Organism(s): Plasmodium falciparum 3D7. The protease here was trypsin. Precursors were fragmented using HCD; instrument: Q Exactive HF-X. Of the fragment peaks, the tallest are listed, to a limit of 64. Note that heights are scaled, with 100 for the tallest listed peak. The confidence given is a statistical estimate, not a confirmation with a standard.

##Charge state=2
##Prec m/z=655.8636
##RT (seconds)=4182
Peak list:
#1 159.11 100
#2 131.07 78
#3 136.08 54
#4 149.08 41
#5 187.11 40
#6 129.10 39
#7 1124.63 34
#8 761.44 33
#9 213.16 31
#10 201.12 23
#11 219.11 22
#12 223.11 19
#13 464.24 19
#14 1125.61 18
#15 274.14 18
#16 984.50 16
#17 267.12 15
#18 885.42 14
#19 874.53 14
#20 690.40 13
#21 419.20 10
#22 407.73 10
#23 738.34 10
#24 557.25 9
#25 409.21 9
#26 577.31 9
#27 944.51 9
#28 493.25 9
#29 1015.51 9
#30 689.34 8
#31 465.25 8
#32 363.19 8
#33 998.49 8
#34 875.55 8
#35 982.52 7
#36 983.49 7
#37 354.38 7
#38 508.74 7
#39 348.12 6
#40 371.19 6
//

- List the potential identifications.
  SVSYIALLTSEK
Reliability: very strong, 99%

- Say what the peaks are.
  129.10 → y1-H2O+
136.08 → immonium Y
159.11 → a2+
187.11 → b2+
274.14 → b3+
363.19 → y3+
419.20 → b4-H2O+
464.24 → y4+
577.31 → y5+
690.40 → y6+
761.44 → y7+
874.53 → y8+
1124.63 → y10+

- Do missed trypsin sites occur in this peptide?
  No, none.

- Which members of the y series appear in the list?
  y3, y4, y5, y6, y7, y8 and y10.

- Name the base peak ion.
  Assignment for m/z 159.11: a2+, i.e. the first 2 residues (SV), charge 1+, minus CO.